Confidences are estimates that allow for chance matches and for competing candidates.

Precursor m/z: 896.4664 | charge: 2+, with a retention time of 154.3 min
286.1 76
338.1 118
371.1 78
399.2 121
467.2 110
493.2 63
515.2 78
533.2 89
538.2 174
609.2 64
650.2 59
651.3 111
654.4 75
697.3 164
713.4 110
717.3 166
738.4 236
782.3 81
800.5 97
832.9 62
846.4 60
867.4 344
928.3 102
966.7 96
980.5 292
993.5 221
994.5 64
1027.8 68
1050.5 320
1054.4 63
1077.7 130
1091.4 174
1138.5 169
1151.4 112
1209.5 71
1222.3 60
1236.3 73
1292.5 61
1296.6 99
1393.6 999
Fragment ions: y(2)+ +YR 338.1, y(3)+ +E 467.2, y(4)+ +A 538.2, y(5)+ +I 651.3, y(6)+ +S 738.4, y(7)+ +E 867.4, y(8)+ +I 980.5, y(10)+ +SA 1138.5, y(11)+ +A 1209.5, y(12)+ +S 1296.6, y(13)+ +P 1393.6, y(13)++ 697.3, b(4)+ 399.2, b(7)+ +PSA 654.4, b(11)+ 1054.4, a(4)+ 371.1, a(8)+ 713.4
Rank 1: VLGEPSASAIESIAEYR (0.99)
Modified residues: none
Molecular formula: C78H126N20O28
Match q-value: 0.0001

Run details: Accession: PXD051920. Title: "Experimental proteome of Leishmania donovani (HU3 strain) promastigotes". Sample from Leishmania donovani. Mid-log promastigotes lysed in SDS/urea buffer; S-Trap trypsin digestion or short-run SDS-PAGE in-gel digestion with trypsin or chymotrypsin; C18 desalting; nanoLC (180 min gradient, C18) on LTQ-Orbitrap Velos Pro, top-20 DDA with dynamic exclusion. The digest was prepared with trypsin. Data were collected on LTQ Orbitrap Velos. Fragment masses are of low resolution, good to about 0.5 m/z.